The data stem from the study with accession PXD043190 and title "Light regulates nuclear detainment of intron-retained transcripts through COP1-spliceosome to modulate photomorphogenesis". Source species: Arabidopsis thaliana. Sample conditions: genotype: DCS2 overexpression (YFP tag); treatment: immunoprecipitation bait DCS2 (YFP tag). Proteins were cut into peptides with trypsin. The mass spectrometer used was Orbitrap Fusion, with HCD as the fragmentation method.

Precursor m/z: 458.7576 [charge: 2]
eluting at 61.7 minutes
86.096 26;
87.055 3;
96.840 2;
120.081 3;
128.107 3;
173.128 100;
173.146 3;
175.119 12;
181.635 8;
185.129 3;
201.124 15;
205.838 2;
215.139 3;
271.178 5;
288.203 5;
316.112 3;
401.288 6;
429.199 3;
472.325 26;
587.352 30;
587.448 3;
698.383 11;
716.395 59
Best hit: SLEDALIR
Posterior probability: 0.99
Other possibilities: -
Modifications: none | Calculated mass: 915.5025 Da | Precursor error: -2.1 ppm | Matched intensity: 91% | Cleavages seen: 6 of 7 | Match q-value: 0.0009 | Neutral mass: 915.501 Da | Order taken from the database: S1-L2
Peaks accounted for:
m/z 175.119: y1
m/z 288.203: y2
m/z 401.288: y3
m/z 472.325: y4
m/z 587.352: y5
m/z 716.395: y6
m/z 201.124: b2
m/z 271.178: y2-NH3
m/z 698.383: y6-H2O
m/z 173.128: a2
m/z 185.129: internal-AL
m/z 316.112: internal-EDA
m/z 429.199: internal-LEDA
m/z 86.096: L/I immonium